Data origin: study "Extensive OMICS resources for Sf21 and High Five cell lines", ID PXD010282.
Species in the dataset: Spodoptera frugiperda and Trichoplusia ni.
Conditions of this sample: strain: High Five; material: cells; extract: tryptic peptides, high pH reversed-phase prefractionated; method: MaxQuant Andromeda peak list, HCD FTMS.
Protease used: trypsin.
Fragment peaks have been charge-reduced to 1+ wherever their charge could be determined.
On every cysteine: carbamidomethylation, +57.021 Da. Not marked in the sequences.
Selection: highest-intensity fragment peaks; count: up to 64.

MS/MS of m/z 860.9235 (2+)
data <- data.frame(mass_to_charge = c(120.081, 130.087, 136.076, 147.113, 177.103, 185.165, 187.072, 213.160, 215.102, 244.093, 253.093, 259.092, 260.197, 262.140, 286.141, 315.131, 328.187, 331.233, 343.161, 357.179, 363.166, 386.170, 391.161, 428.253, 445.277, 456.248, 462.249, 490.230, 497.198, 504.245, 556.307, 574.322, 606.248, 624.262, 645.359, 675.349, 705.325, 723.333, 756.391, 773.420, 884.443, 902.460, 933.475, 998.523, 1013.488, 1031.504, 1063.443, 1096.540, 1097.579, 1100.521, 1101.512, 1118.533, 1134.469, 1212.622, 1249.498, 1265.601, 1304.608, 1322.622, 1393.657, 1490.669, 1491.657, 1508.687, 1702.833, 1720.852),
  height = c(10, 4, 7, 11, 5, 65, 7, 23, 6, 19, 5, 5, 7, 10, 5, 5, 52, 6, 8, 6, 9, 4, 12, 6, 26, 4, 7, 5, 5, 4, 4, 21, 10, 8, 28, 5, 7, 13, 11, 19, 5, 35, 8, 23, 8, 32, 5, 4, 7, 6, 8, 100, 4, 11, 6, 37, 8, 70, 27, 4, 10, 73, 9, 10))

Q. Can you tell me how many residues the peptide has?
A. The peptide has 16 residues.

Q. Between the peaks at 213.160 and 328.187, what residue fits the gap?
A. Peak-to-peak difference 115.027; matches aspartate (D), residue mass 115.027.

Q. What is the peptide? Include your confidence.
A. IVDAGFSEEQAENALK
Certainty: 99%

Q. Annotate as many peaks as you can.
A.
mz,ion
120.081,imm(F)
130.087,y1-NH3
147.113,y1
185.165,a2
187.072,internal DA
213.160,b2
215.102,internal VD
244.093,internal EN
259.092,internal EE
260.197,y2
286.141,internal VDA
315.131,internal AEN
328.187,b3
331.233,y3
343.161,internal VDAG
363.166,internal AGFS
386.170,internal AENA
391.161,internal DAGF
428.253,y4-NH3
445.277,y4
456.248,b5
556.307,y5-H2O
574.322,y5
645.359,y6
756.391,y7-NH3
773.420,y7
884.443,y8-H2O
902.460,y8
1013.488,y9-H2O
1031.504,y9
1100.521,y10-H2O
1101.512,y10-NH3
1118.533,y10
1265.601,y11
1304.608,y12-H2O
1322.622,y12
1393.657,y13
1490.669,y14-H2O
1491.657,y14-NH3
1508.687,y14
1720.852,precursor

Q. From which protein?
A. Tudor domain-containing protein 3 (SFRICE_007123, A0A2H1V100, Spodoptera frugiperda), residues 726 to 741 (shared; other genes: 2).

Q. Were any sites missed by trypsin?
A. None present.

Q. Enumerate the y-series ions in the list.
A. y1, y2, y3, y4, y5, y6, y7, y8, y9, y10, y11, y12, y13 and y14.